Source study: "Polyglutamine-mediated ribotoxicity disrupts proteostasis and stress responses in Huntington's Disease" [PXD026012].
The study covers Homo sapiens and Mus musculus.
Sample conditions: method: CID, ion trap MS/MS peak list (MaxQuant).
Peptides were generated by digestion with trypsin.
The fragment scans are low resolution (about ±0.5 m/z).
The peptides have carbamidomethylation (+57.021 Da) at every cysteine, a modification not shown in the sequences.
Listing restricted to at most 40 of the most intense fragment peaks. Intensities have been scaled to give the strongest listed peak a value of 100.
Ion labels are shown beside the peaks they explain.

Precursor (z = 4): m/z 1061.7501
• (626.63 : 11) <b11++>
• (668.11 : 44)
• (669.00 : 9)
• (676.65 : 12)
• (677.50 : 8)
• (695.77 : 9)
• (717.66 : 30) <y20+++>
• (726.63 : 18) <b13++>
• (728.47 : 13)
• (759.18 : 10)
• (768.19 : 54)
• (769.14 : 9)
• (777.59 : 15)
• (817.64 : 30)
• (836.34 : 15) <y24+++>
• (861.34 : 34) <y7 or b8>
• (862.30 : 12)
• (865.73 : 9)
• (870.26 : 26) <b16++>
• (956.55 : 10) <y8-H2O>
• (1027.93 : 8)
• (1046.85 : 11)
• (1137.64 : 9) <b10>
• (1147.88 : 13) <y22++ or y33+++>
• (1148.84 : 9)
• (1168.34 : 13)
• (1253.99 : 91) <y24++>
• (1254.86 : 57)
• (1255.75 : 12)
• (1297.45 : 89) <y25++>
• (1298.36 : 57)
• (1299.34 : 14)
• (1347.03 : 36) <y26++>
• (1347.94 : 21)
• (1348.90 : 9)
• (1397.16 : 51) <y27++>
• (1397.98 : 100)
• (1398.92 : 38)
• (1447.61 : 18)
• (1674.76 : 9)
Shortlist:
- (+43.01)-TNHIGHTGYLNTVTVSPDGSLCASGGKDGQAMLWDLNEGK (0.25)